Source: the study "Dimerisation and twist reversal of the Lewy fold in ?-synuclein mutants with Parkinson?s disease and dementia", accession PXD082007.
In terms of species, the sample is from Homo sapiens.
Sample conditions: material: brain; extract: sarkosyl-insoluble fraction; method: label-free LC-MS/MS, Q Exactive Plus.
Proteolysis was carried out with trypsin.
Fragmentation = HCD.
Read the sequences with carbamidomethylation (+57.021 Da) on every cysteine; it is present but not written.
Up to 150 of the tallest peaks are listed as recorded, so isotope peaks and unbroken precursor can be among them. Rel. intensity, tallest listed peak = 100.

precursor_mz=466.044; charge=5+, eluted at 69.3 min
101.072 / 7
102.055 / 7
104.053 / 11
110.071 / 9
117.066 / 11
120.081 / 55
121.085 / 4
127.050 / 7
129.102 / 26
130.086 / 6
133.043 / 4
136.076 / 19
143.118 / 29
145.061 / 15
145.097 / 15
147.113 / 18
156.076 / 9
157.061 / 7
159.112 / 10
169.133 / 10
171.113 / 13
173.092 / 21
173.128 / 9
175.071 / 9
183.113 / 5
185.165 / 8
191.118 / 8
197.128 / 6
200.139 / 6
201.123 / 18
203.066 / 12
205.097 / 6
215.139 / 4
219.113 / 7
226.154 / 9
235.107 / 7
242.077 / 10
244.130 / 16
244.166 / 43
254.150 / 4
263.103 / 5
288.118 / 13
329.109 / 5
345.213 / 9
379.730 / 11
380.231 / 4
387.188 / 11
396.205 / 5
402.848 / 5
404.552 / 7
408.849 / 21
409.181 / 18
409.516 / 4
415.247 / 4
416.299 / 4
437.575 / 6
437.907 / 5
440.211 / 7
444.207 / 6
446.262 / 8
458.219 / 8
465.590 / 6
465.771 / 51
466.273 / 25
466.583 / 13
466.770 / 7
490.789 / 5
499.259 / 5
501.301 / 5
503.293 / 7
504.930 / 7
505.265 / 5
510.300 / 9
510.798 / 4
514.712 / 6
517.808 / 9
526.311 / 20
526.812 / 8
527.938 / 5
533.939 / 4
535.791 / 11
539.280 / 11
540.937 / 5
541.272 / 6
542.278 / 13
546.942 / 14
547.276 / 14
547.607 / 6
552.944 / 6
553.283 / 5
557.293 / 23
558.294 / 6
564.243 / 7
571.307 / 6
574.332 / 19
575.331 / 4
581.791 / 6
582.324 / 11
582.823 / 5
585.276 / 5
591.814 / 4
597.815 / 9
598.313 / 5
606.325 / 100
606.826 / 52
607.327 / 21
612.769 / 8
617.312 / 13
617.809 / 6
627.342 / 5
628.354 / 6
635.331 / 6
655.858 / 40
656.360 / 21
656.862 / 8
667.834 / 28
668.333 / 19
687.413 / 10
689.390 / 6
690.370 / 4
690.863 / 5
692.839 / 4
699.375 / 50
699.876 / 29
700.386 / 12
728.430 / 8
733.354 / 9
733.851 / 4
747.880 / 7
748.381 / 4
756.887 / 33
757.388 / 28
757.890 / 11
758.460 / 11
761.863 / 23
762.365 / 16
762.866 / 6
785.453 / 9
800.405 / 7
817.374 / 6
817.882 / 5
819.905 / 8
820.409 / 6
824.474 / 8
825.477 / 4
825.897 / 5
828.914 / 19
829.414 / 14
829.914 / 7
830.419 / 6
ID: VTADIGLGSDSVCARPSSHRIK
Chance of being right: 0.99
Next best: nothing close
Mods: only the fixed ones
Formula: C96H164N32O33S
Bond coverage: 14 of 21
Species: Homo sapiens
Neutral mass: 2325.184 Da
Residues whose order the peaks leave open: V1-T2, A3-D4, I5-G6, P16-H19, R20-I21
What each peak is:
606.325  y10^2
606.826  y10^2+i
699.375  y12^2
244.166  a3
655.858  y11^2
756.887  y13^2
699.876  y12^2+i
757.388  y13^2+i
129.102  y1-H2O
557.293  b6
607.327  y10^2+2i
656.360  y11^2+i
526.311  y9^2
828.914  y15^2
201.123  b2
409.181  internal PSSH
147.113  y1
829.414  y15^2+i
288.118  internal TAD
539.280  b6-H2O
387.188  b4
757.890  y13^2+2i
110.071  immonium H
597.815  y10-NH3^2
173.128  a2
819.905  y15-H2O^2
526.812  y9^2+i
824.474  y7
656.862  y11^2+2i
504.930  y13^3
404.552  y10^3
747.880  y13-H2O^2
829.914  y15^2+2i
130.086  y1-NH3
552.944  y15^3
437.575  y11^3
558.294  b6+i
200.139  y3-NH3^2
820.409  y15-H2O^2+i
830.419  y15^2+3i
553.283  y15^3+i
598.313  y10-NH3^2+i
183.113  b2-H2O
505.265  y13^3+i
690.863  y12-NH3^2
490.789  y8^2
437.907  y11^3+i
825.477  y7+i
748.381  y13-H2O^2+i
133.043  immonium C(cam)
416.299  y3
690.370  y12-H2O^2
254.150  b3-H2O
533.939  y14^3